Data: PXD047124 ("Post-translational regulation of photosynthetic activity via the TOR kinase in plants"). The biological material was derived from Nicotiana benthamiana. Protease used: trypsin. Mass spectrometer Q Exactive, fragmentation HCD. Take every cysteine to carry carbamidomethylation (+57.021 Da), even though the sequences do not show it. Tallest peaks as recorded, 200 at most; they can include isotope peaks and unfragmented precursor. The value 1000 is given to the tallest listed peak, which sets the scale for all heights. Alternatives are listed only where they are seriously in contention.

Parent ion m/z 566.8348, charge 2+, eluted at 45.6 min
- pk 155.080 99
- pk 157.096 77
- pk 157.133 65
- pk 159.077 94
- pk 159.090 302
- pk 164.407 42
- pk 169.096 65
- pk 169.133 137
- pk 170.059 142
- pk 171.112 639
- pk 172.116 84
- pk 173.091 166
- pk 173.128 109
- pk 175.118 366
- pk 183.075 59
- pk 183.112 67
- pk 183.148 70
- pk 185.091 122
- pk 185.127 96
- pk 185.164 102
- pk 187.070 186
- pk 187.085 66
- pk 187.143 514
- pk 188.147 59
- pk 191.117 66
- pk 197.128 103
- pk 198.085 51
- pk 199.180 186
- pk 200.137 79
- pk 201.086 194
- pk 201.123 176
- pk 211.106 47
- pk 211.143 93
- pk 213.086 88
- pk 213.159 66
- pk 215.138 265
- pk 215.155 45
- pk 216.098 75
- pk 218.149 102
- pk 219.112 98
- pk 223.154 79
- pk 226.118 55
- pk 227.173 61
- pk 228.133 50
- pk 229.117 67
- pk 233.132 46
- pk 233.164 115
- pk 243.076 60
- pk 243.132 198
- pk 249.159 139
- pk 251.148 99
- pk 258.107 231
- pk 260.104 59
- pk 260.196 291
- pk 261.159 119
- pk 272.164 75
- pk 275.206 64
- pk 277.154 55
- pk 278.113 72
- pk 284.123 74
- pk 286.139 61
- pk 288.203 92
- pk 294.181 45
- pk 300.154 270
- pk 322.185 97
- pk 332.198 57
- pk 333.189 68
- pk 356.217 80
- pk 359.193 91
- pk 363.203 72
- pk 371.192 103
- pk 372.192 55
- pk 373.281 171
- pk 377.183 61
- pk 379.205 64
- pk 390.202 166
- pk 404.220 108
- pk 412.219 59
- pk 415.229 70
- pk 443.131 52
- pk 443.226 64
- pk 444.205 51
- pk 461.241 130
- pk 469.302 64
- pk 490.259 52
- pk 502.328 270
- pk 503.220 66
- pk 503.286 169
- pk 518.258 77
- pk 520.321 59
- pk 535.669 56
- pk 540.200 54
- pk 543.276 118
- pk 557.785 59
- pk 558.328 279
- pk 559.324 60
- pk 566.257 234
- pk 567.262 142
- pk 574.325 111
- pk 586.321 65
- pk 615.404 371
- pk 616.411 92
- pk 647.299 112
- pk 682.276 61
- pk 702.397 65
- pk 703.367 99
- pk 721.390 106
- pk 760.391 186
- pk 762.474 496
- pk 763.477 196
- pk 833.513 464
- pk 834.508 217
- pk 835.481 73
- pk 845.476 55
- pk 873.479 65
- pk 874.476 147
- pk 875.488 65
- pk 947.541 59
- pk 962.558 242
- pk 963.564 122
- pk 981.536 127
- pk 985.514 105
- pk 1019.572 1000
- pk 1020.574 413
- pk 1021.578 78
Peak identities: 215.138 is a2 | 243.132 is b2 | 258.107 is int(AGE) | 260.196 is y2 | 300.154 is int(GEL) | 332.198 is int(IFA) | 356.217 is b3 | 371.192 is int(AGEL) | 372.192 is int(EIF-H2O) | 373.281 is y3 | 390.202 is int(EIF) | 461.241 is int(EIFA) | 502.328 is y4 | 503.286 is b4 | 558.328 is parent-NH3(2+) | 574.325 is b5 | 760.391 is b7 | 845.476 is a8 | 873.479 is b8 | 1019.572 is y9 | 1020.574 is y9 isotope | 1021.578 is y9 2nd isotope
Sequence: LEIFAGELIK
Est. probability: 0.99
Molecular formula: C54H89N11O15
Calculated mass: 1131.6540 Da
Precursor mass error: +1.0 ppm
Matched intensity: 28%
Bond coverage: 8 of 9
Residues the ladder does not order: I9-K10